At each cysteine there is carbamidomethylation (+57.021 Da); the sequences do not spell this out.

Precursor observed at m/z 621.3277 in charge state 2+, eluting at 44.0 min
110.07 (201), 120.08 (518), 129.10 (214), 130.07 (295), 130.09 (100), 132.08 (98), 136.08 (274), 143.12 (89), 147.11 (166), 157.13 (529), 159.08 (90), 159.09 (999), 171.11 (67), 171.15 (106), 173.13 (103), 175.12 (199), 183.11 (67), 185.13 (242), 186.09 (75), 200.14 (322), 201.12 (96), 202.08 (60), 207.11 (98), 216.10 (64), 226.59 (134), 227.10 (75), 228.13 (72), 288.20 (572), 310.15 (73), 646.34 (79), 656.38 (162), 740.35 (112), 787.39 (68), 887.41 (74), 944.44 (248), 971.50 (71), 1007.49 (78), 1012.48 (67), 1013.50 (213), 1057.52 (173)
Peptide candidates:
- AILGFTEAYEK [high, 99%]
Mods: none
Monoisotopic mass: 1240.6340 Da
Precursor mass error: +5.5 ppm
Share of listed intensity explained: 36%
Cleavages seen: 5 of 10
Observed mass: 1240.641 Da
Fragment ions: 120.08 -> F immonium | 129.10 -> y1-18 | 130.09 -> y1-17 | 136.08 -> Y immonium | 147.11 -> y1 | 157.13 -> a2 | 185.13 -> b2 | 740.35 -> y6 | 887.41 -> y7 | 944.44 -> y8 | 1057.52 -> y9

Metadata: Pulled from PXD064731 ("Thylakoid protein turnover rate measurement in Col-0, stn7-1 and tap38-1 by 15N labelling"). The sample is from Arabidopsis thaliana. Thylakoid proteins reduced (TCEP), alkylated (iodoacetamide), trypsin in-solution digest, C18 desalting; nano-LC (Ultimate 3000, PepMap C18) on Orbitrap Exploris 240 with a long acetonitrile gradient; 15N metabolic labelling for turnover. The peptides result from digestion with trypsin. The measurements used Orbitrap Exploris 240 as the mass spectrometer and HCD for fragmentation.